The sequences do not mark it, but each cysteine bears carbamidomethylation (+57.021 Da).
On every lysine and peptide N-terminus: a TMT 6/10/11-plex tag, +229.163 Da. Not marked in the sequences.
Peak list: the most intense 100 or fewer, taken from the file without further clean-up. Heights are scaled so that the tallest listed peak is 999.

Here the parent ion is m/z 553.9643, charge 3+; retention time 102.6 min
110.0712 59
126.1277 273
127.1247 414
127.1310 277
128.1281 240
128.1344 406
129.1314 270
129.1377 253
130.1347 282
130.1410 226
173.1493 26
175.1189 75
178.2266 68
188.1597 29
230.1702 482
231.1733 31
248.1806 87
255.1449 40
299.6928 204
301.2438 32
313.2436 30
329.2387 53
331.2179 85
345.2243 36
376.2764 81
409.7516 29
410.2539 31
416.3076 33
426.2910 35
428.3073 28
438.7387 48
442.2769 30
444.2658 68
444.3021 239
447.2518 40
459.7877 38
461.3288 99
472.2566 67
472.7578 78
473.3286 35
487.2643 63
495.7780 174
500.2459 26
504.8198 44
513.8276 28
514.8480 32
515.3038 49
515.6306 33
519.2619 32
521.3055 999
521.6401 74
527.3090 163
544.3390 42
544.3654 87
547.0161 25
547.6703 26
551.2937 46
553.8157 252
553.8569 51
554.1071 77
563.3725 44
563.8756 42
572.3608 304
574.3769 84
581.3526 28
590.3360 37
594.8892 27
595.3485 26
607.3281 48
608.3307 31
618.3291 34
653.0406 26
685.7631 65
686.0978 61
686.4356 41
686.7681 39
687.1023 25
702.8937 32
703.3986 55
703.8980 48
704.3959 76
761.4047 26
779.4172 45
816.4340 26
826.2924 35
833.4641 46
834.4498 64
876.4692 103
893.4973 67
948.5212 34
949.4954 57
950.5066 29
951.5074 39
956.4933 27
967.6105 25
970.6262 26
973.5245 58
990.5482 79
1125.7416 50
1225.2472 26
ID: TLQPPES[+79.9663]PRLGR
Est. probability: 99%
Theoretical neutral mass: 1658.8708 Da; Error: +0.2 ppm; Bond coverage: 6 of 11; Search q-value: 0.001; From protein: Pleckstrin homology-like domain family B member 1 (Phldb1, Q6PDH0); Residues: 439-450; Residues whose order the peaks leave open: P4-S7, P8-R9, L10-G11
Peak labels:
521.3055 p-H3PO4^3
230.1702 intact tag
127.1247 reporter
128.1344 reporter
572.3608 b3
130.1347 reporter
127.1310 reporter
126.1277 reporter
129.1314 reporter
129.1377 reporter
128.1281 reporter
444.3021 b2
130.1410 reporter
299.6928 y5^2
495.7780 y9-H3PO4^2
544.3654 a3
331.2179 b1
990.5482 y9-H3PO4
175.1189 y1
521.6401 p-H3PO4^3 13C
893.4973 y8-H3PO4
447.2518 y8-H3PO4^2
345.2243 y3
426.2910 b2-H2O
416.3076 a2
231.1733 intact tag 13C
581.3526 y5-NH3

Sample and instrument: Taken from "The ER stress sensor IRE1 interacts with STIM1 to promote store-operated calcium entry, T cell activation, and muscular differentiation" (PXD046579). The sample is from Mus musculus. Recorded for this sample: strain: mouse embryonic fibroblasts; material: cells; medium: 25 mM glucose medium; extract: Fe-NTA phosphopeptide enrichment; mixed genotypes: IRE1 knockout and IRE1 knockout with IRE1-HA re-expression. Digestion was done with trypsin. Instrument and fragmentation method: Orbitrap Fusion Lumos, HCD.